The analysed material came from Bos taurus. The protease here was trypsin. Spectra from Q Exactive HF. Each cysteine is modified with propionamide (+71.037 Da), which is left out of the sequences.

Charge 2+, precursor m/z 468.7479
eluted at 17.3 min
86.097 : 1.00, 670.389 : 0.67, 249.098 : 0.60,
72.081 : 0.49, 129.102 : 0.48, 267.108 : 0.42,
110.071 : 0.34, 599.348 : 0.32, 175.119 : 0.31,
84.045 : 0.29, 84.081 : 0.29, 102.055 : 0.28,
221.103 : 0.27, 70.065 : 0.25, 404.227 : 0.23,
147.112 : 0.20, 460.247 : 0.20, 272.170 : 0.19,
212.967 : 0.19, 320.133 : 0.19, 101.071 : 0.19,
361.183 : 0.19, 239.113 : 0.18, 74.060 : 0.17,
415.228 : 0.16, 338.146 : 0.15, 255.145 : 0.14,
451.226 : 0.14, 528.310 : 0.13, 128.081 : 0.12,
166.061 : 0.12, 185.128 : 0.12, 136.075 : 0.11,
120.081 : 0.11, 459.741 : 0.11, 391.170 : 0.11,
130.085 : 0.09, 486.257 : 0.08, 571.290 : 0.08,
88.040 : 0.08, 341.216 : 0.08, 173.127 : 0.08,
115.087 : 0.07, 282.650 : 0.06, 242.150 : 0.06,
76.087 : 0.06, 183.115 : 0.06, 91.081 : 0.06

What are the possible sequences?
EHAALE(+14.02)PR
Probability correct: 0.90
Alternatives: none

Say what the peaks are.
70.065 = P immonium; 84.045 = E-H2O immonium; 86.097 = L/I immonium; 102.055 = a1+; 110.071 = H immonium; 175.119 = y1+; 185.128 = internal AL; 239.113 = a2+; 249.098 = b2-H2O+; 255.145 = y2-NH3+; 267.108 = b2+; 272.170 = y2+; 320.133 = b3-H2O+; 338.146 = b3+; 391.170 = b4-H2O+; 404.227 = y7++; 415.228 = y3+; 459.741 = parent-H2O++; 528.310 = y4+; 599.348 = y5+; 670.389 = y6+

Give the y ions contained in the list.
y1, y2, y3, y4, y5, y6 and y7.